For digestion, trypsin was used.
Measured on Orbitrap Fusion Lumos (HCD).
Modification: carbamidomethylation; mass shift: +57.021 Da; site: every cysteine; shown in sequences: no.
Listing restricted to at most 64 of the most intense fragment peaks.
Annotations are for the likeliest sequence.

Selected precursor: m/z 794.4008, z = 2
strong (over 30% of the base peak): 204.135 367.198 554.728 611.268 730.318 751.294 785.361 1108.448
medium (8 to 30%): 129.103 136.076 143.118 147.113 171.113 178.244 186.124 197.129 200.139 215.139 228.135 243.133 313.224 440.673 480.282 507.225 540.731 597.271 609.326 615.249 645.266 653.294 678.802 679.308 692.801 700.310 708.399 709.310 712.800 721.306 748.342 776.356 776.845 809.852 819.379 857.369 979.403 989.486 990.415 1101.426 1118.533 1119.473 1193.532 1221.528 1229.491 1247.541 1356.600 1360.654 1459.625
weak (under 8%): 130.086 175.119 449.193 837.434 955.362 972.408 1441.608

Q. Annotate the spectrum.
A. y1 = 175.119, y4 = 449.193, y7 = 748.342, y8 = 819.379, y10 = 989.486, y11 = 1118.533, y13 = 1360.654, b2 = 228.135, a2 = 200.139, a3 = 313.224

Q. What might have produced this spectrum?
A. QVLEEGLAGLEGGCR
Estimated confidence: probable
Could also be: nothing close